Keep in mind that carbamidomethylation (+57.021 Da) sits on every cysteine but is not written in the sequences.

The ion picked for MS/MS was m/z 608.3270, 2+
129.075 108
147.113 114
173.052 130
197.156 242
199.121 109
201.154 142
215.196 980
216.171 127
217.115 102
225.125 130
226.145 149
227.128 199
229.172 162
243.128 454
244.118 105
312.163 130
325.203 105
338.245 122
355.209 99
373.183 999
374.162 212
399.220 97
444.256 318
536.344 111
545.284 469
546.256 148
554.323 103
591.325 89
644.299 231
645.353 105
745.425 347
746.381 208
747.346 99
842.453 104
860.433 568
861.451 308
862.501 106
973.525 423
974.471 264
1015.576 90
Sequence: ELLDTVTAPQ[+0.9840]K, 95%
PTMs: deamidation on Q10 | Calculated monoisotopic mass: 1214.6394 Da | Intensity explained: 36% | Backbone bonds with an ion: 6 of 10 | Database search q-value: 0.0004 | Protein match: Pigment epithelium-derived factor (SERPINF1, P36955) | Neutral mass: 1214.639 Da | Order taken from the database: E1-L2, T5-V6, A8-Q10
Assignments: 860.433 y8 | 545.284 y5 | 243.128 b2 | 973.525 y9 | 745.425 y7 | 444.256 y4 | 861.451 y8 iso1 | 225.125 b2-H2O | 147.113 y1 | 842.453 y8-H2O

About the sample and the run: Species sampled: Homo sapiens. Sample conditions: material: cerebrospinal fluid. The enzyme used for digestion was trypsin. Acquisition: HCD on Orbitrap Fusion Lumos.